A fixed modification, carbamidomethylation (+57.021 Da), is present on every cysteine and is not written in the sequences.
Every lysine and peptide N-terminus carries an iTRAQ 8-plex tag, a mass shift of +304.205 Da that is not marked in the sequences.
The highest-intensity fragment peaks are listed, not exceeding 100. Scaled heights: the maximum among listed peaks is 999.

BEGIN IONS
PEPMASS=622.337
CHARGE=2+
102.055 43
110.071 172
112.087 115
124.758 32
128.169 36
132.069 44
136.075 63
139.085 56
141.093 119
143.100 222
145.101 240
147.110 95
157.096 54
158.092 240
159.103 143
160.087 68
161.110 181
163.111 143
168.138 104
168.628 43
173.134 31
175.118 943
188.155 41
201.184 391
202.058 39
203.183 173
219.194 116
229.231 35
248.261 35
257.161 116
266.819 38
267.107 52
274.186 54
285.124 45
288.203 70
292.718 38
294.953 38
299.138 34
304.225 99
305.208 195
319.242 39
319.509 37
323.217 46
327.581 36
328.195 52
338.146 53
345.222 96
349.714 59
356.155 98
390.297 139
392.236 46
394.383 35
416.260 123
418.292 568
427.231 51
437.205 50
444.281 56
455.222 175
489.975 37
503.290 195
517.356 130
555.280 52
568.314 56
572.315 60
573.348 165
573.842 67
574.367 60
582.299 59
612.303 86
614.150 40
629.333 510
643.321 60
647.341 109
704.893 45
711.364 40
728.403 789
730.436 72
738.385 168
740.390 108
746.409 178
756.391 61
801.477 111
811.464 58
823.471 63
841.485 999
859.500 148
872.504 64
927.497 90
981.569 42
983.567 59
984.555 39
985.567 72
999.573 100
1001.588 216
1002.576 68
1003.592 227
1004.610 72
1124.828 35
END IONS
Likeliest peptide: IVGS[Phospho]SAAVR
Conf.: 0.85
Could also be: IVGSS[Phospho]AAVR (prob. 0.10)
Too few site-determining ions to place the modification firmly.
PTMs: phosphorylation on S4; Formula: C43[13C]7H91N15[15N]O18P; Calculated mass: 1242.6640 Da; Cleavages seen: 7 of 8
Fragment annotation for the leading candidate: 175.118 is y1 | 274.186 is y2 | 345.222 is y3 | 416.260 is y4 | 503.290 is y5 | 418.292 is b1 | 517.356 is b2 | 158.092 is y1-NH3 | 257.161 is y2-NH3 | 328.195 is y3-NH3 | 572.315 is y6-H3PO4 | 629.333 is y7-H3PO4 | 728.403 is y8-H3PO4 | 730.436 is b5-H3PO4 | 801.477 is b6-H3PO4 | 872.504 is b7-H3PO4 | 390.297 is a1 | 573.348 is p-H3PO4^2 | 112.087 is Imm-R-NH3 | 305.208 is tag ion | 573.842 is p-H3PO4^2 isotope

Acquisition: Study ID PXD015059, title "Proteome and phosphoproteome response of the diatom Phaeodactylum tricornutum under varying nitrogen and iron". The origin of the sample is Phaeodactylum tricornutum. Instrument for these spectra: LTQ Orbitrap Velos.